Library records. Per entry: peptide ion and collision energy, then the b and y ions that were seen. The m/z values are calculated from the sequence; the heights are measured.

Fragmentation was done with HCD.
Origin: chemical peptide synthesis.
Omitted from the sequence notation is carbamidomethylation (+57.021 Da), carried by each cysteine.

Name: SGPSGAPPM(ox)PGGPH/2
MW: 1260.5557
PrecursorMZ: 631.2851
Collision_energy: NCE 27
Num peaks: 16
242.114 4 b3
329.146 4 b4
386.167 4 b5
403.187 10 y8^2
457.204 27 b6
464.225 10 y5
554.257 2 b7
559.258 19 y12^2
587.769 3 y13^2
611.261 2 y6
708.313 7 y7
798.345 3 b9
805.366 100 y8
876.403 6 y9
933.425 10 y10
1020.457 4 y11

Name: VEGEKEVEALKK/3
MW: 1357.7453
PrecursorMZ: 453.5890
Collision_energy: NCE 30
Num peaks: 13
147.113 84 y1
229.118 26 b2
230.168 22 y4^2
275.208 51 y2
388.292 21 y3
450.719 11 b8^2
459.329 70 y4
543.277 20 b5
565.824 100 y10^2
588.372 77 y5
606.827 14 b11^2
687.440 16 y6
816.483 25 y7

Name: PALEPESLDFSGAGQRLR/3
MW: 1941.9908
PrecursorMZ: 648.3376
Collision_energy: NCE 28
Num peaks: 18
169.097 25 b2
175.119 2 y1
282.181 15 b3
288.203 1 y2
411.224 22 b4
422.741 1 y8^2
496.275 8 y9^2
508.277 1 b5
553.789 1 y10^2
637.319 1 b6
653.847 5 y12^2
718.368 4 y13^2
766.894 100 y14^2
831.416 25 y15^2
887.958 36 y16^2
923.476 20 y17^2
952.462 1 b9
991.543 2 y9

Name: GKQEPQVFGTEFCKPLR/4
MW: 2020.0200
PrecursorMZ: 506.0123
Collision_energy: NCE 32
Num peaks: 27
175.119 6 y1
186.124 8 b2
270.642 4 b5^2
314.182 3 b3
334.672 8 b6^2
337.194 2 y5^2
384.206 8 b7^2
385.256 22 y3
410.729 7 y6^2
418.882 6 y10^3
443.225 15 b4
475.250 6 y7^2
513.351 10 y4
525.774 18 y8^2
526.941 6 y13^3
540.278 6 b5
554.284 77 y9^2
627.819 100 y10^2
668.336 30 b6
673.381 18 y5
677.353 31 y11^2
741.382 1 y12^2
767.405 9 b7
820.450 18 y6
949.492 11 y7
1050.540 2 y8
1107.562 10 y9

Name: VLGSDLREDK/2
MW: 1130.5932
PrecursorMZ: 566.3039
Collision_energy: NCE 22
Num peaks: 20
147.113 18 y1
213.160 59 b2
262.140 30 y2
270.181 7 b3
357.213 3 b4
391.182 2 y3
431.717 4 y7^2
460.228 66 y8^2
472.240 14 b5
493.251 3 b9^2
516.770 70 y9^2
547.283 4 y4
660.367 18 y5
741.425 1 b7
775.394 7 y6
862.427 7 y7
870.468 23 b8
919.448 100 y8
985.495 13 b9
1032.532 7 y9

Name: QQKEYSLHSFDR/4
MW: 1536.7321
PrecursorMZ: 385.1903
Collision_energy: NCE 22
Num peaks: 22
175.119 8 y1
257.124 1 b2
262.627 15 y4^2
287.812 5 y7^3
290.146 8 y2
331.156 44 y5^2
338.838 1 b8^3
339.166 3 b5^2
342.166 4 y8^3
387.698 26 y6^2
427.879 15 y10^3
431.214 100 y7^2
437.214 14 y3
455.214 1 b11^3
470.565 4 y11^3
512.746 50 y8^2
514.262 1 b4
524.246 48 y4
577.267 11 y9^2
641.315 4 y10^2
661.305 14 y5
861.421 3 y7

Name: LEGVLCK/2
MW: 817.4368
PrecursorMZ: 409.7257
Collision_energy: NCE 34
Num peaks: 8
147.113 45 y1
243.134 29 b2
300.155 11 b3
307.143 100 y2
420.228 45 y3
519.296 10 y4
576.317 81 y5
705.360 36 y6

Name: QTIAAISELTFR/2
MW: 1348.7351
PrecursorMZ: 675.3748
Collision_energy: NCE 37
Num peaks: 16
175.119 80 y1
230.114 43 b2
322.187 11 y2
343.198 14 b3
414.235 6 b4
423.235 16 y3
485.272 6 b5
536.319 38 y4
598.356 3 b6
665.362 16 y5
752.394 100 y6
865.478 74 y7
936.515 79 y8
1007.552 100 y9
1120.636 48 y10
1221.684 8 y11

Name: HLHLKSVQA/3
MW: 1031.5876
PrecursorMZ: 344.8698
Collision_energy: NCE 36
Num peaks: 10
194.608 15 b3^2
251.150 100 b2
315.198 12 b5^2
358.714 12 b6^2
388.209 40 b3
391.730 2 y7^2
448.272 1 y8^2
472.277 1 b8^2
501.293 17 b4
629.388 2 b5

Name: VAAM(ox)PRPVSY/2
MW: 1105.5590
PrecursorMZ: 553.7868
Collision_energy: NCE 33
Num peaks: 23
171.113 27 b2
182.081 15 y1
242.150 23 b3
269.113 13 y2
321.673 1 b6^2
359.698 1 y6^2
370.200 1 b7^2
389.185 5 b4
419.734 1 b8^2
433.215 2 y7^2
463.250 1 b9^2
465.234 3 y4
468.734 1 y8^2
504.253 1 y9^2
621.336 2 y5
642.339 2 b6
718.388 100 y6
739.392 6 b7
838.460 5 b8
865.424 14 y7
925.492 3 b9
936.461 25 y8
1007.498 12 y9

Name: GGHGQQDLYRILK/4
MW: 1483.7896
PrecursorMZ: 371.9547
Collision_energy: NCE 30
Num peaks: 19
126.558 3 b3^2
147.113 99 y1
155.069 1 b4^2
219.098 28 b5^2
252.109 79 b3
260.197 30 y2
265.195 13 y4^2
309.131 32 b4
346.726 100 y5^2
373.281 8 y3
403.268 86 y6^2
437.189 48 b5
446.902 2 b12^3
460.782 48 y7^2
529.382 29 y4
680.275 7 b7
692.445 78 y5
805.529 11 y6
920.556 4 y7

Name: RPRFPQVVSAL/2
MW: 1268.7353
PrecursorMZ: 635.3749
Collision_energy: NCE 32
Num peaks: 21
132.102 20 y1
203.139 27 y2
254.161 20 b2
290.171 15 y3
327.695 8 b5^2
389.239 3 y4
391.725 27 b6^2
410.262 9 b3
441.259 54 b7^2
490.793 75 b8^2
534.309 100 b9^2
557.324 13 y10^2
557.331 13 b4
569.828 75 b10^2
713.419 11 y7
782.442 5 b6
860.488 5 y8
881.510 10 b7
980.579 9 b8
1016.589 16 y9
1113.641 44 y10

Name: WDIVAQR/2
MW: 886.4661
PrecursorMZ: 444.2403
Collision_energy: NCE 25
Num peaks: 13
175.119 8 y1
237.145 1 y4^2
293.687 2 y5^2
302.114 63 b2
303.178 7 y2
374.215 60 y3
415.198 16 b3
473.283 99 y4
514.266 1 b4
585.303 1 b5
586.367 100 y5
701.394 82 y6
713.362 1 b6

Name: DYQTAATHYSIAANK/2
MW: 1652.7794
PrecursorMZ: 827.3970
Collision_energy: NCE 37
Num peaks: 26
147.113 57 y1
261.156 100 y2
279.098 83 b2
332.193 60 y3
403.230 71 y4
407.156 54 b3
452.238 11 y8^2
502.762 10 y9^2
508.204 35 b4
538.280 8 y10^2
573.799 8 y11^2
579.241 13 b5
603.346 67 y6
650.278 11 b6
751.326 8 b7
766.409 55 y7
888.385 22 b8
903.468 41 y8
1004.516 34 y9
1051.448 24 b9
1075.553 40 y10
1138.480 35 b10
1146.590 39 y11
1247.638 37 y12
1251.564 8 b11
1322.601 12 b12